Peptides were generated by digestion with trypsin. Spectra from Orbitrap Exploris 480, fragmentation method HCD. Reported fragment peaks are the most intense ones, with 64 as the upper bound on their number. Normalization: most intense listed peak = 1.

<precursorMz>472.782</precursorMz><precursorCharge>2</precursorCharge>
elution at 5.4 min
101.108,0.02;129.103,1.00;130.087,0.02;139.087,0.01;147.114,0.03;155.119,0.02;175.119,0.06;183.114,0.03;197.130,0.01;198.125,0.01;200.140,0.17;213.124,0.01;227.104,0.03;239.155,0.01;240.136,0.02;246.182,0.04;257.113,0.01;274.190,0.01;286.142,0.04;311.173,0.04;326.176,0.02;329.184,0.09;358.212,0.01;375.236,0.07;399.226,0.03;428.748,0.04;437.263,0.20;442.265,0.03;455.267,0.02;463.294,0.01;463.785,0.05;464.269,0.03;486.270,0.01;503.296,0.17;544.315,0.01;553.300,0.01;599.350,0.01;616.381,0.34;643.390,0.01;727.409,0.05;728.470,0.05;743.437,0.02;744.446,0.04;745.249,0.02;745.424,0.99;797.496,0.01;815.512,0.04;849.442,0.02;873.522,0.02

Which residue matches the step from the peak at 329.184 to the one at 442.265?
A residue mass of 113.084, that of leucine or isoleucine (L/I), matches the observed gap of 113.081.

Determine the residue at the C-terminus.
R (arginine).

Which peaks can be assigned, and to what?
101.11: immonium K
175.12: y1
183.11: b2-NH3
200.14: b2
213.12: b4-NH3++
274.19: y2
311.17: b3-H2O
329.18: b3
358.21: y3-NH3
375.24: y3
428.75: y7-NH3++
437.26: y7++
442.27: b4
464.27: p-NH3++
486.27: y4-NH3
503.30: y4
553.30: b5-NH3
599.35: y5-NH3
616.38: y5
727.41: y6-H2O
745.42: y6
873.52: y7

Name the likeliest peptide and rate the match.
AKELQTVR
Reliability: 99%
Not ruled out: nothing close

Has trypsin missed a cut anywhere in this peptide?
1, on the C-terminal side of K2.

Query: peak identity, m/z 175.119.
m/z 175.119 = y1; the last residue (R), charge 1+.

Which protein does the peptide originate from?
Cyclic pyranopterin phosphate synthase (DEACI_0403, A0A8S0XAG3), residues 469 to 476.